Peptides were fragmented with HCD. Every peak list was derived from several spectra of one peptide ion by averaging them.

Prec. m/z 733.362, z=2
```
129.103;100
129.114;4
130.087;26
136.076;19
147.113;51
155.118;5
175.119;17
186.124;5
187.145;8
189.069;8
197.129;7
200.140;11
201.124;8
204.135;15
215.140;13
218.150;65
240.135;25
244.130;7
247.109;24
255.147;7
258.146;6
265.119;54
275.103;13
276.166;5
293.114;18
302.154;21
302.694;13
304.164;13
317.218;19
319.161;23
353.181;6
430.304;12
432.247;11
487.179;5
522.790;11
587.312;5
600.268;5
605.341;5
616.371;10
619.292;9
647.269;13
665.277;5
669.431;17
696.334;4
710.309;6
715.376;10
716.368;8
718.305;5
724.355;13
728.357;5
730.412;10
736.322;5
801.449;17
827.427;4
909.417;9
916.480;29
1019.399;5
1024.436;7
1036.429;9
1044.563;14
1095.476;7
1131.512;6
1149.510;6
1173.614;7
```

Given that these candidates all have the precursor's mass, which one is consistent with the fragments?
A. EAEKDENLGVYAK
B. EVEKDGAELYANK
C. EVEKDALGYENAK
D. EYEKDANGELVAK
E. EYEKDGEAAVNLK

Answer: D

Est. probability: 0.99
Fragment assignments: 129.103 is y1-H2O | 130.087 is y1-NH3 | 136.076 is Imm-Y | 147.113 is y1 | 200.140 is y2-H2O | 201.124 is y2-NH3 | 218.150 is y2 | 240.135 is internal EK-H2O | 244.130 is internal KD | 258.146 is internal EK | 265.119 is a2 | 275.103 is b2-H2O | 293.114 is b2 | 317.218 is y3 | 430.304 is y4 | 522.790 is y10(2+) | 587.312 is y11(2+) | 616.371 is y6 | 647.269 is b5-H2O | 665.277 is b5 | 718.305 is b6-H2O | 724.355 is precursor-H2O(2+) | 730.412 is y7 | 736.322 is b6 | 801.449 is y8 | 916.480 is y9 | 1019.399 is b9-NH3 | 1036.429 is b9 | 1044.563 is y10 | 1131.512 is b10-H2O | 1149.510 is b10 | 1173.614 is y11